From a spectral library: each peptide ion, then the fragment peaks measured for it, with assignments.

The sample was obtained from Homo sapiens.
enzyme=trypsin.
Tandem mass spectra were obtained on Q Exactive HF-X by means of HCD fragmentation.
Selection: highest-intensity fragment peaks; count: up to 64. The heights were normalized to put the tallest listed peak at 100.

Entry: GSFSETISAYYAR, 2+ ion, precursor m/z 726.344
101.071	21	?
102.055	13	immonium E
104.053	7	?
110.071	44	?
120.081	100	immonium F
129.066	8	?
129.102	55	?
130.065	16	?
130.086	9	?
136.075	39	immonium Y
141.102	8	?
143.117	17	?
147.112	28	?
157.061	10	?
159.091	22	?
159.113	8	?
169.098	9	?
169.133	9	?
170.060	17	?
171.112	12	?
173.128	17	?
175.119	31	y1
185.165	7	?
186.087	9	?
187.144	8	?
201.122	15	?
207.112	10	?
215.139	10	?
228.133	10	?
235.107	9	?
240.134	8	?
244.165	10	?
251.148	8	?
274.117	13	b3-18
288.132	9	?
290.131	20	?
316.124	8	?
318.127	18	internal SET
352.333	7	?
391.200	7	?
447.169	8	?
468.238	24	?
485.281	13	?
572.281	8	y4
643.325	11	y5
669.849	9	?
712.385	13	?
730.349	41	y6
776.394	12	?
794.369	9	?
838.419	7	?
843.428	20	y7
846.856	8	?
847.418	8	?
849.878	10	?
907.455	12	?
935.464	14	?
944.489	28	y8
945.477	16	?
1006.524	9	?
1073.520	16	y9
1103.552	20	?
1135.577	10	?
1160.546	12	y10
Estimated confidence: secure